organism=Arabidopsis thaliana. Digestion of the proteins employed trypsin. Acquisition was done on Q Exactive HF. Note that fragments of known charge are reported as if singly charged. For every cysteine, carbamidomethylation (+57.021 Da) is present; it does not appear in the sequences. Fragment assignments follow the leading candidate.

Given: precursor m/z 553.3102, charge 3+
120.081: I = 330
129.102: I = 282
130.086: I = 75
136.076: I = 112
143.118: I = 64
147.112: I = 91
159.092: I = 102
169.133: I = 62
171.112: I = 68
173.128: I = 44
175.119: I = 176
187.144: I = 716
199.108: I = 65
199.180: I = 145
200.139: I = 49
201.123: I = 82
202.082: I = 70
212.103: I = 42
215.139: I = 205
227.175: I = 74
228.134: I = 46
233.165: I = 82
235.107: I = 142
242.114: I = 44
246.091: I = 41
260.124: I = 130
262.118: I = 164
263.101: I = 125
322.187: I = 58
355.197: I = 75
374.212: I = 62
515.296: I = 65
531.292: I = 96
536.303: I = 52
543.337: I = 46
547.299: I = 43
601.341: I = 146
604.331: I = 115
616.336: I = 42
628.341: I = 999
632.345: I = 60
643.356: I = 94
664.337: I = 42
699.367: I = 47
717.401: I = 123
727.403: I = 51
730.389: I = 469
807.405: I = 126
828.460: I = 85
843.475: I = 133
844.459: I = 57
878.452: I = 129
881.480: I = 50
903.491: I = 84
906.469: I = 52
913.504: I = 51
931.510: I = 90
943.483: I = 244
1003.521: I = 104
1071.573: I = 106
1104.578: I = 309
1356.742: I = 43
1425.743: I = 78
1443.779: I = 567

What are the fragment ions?
175.119 (y1 +R), 531.292 (y4 +NIE), 628.341 (y5 +P), 727.403 (y6 +V), 828.460 (y7 +T), 943.483 (y8 +D), 1071.573 (y9 +K), 536.303 (y9++), 643.356 (y11++ +TL), 1356.742 (y12 +A), 1443.779 (y13 +S), 215.139 (b2 +TL), 931.510 (b9), 1425.743 (y13-H2O), 355.197 (b4-H2O), 913.504 (b9-H2O), 187.144 (a2), 547.299 (precursor-H2O+++), 173.128 (LS-CO internal), 200.139 (NI-CO internal), 201.123 (LS internal), 212.103 (PN internal), 228.134 (NI internal), 242.114 (SAT-H2O internal), 260.124 (SAT internal)

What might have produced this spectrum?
{"TLSATLKDTVPNIER": "99%"}

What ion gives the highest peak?
m/z 628.341 represents y5, namely the last 5 residues (PNIER), charge 1+.